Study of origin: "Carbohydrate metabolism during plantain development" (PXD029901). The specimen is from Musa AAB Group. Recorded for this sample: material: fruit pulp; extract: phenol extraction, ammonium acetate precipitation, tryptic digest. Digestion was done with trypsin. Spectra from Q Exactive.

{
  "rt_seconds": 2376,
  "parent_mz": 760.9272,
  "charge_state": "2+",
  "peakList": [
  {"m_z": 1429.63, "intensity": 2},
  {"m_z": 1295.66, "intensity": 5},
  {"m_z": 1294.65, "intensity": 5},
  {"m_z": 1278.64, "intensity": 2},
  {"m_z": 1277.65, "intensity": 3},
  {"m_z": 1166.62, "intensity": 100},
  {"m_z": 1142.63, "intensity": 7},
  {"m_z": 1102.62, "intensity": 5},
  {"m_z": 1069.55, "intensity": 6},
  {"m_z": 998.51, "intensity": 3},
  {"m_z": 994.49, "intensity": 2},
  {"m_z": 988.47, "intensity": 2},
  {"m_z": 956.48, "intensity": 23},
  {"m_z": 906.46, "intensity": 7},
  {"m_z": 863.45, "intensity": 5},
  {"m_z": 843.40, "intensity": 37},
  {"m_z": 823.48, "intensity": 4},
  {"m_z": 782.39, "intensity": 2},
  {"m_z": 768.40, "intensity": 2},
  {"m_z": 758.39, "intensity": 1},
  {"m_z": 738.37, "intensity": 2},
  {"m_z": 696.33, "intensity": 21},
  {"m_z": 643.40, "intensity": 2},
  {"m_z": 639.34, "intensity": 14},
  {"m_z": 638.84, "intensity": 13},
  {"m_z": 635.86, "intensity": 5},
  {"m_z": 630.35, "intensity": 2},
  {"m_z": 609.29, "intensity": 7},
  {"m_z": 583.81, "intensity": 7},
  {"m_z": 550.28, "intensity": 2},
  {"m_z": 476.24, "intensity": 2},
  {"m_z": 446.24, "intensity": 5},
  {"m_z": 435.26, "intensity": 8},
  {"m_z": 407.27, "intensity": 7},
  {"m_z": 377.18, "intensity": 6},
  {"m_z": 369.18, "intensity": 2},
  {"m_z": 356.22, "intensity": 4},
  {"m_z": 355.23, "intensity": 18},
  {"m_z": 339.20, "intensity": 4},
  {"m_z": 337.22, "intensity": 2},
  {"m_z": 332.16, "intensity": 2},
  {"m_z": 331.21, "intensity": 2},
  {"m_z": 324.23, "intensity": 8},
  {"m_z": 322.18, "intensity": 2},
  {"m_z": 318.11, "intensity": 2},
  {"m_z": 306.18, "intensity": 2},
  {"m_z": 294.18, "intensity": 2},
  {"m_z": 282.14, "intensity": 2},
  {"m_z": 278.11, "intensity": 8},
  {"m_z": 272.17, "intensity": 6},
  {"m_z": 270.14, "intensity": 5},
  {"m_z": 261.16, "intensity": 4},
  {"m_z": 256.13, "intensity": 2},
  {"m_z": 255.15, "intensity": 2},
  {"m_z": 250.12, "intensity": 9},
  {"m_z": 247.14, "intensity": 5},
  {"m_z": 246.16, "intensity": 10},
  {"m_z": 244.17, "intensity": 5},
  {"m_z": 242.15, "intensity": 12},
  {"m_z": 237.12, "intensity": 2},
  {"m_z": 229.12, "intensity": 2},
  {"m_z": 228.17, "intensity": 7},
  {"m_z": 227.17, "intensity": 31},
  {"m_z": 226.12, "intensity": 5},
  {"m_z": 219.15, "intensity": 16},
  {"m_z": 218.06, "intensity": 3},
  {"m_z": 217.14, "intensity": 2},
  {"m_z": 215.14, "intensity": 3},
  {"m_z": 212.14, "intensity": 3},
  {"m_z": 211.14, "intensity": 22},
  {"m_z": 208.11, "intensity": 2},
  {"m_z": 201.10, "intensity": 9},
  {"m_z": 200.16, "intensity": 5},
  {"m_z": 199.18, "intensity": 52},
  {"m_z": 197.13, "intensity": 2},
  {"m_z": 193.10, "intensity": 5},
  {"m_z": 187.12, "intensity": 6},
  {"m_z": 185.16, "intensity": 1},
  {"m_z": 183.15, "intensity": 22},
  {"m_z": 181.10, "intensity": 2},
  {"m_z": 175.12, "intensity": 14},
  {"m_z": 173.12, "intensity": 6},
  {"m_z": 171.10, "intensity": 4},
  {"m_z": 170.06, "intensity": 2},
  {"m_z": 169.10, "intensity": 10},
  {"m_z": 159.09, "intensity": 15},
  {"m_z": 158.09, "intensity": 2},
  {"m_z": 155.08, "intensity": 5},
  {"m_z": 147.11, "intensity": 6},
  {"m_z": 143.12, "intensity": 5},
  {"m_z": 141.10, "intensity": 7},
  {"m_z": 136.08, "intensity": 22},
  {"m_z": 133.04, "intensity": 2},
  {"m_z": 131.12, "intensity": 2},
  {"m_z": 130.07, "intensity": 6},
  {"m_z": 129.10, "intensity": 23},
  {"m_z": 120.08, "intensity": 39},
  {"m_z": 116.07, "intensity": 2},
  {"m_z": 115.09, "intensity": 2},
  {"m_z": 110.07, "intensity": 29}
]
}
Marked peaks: immonium F = 120.08; y1-NH3 = 158.09; y1 = 175.12; a2 = 199.18; internal PI = 211.14; internal QP = 226.12; b2 = 227.17; internal LQ = 242.15; y2 = 246.16; internal IF = 261.16; internal PII = 324.23; b3-H2O = 337.22; internal LQP = 339.20; b3 = 355.23; b4-NH3 = 435.26; y10++ = 583.81; y5 = 609.29; y11-H2O++ = 638.84; y11-H2O++ iso1 = 639.34; y6 = 696.33; y7 = 843.40; y8 = 956.48; y10 = 1166.62; y11-NH3 = 1277.65
Rank 1: LLQPIIFSSFEAR
Confidence in the match: firm
Other contenders: none close
Monoisotopic mass: 1519.8399 Da
Error: -0.0 ppm
Bond coverage: 8 of 12
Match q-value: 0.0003
Residues whose order the peaks leave open: P4-I5, S9-E11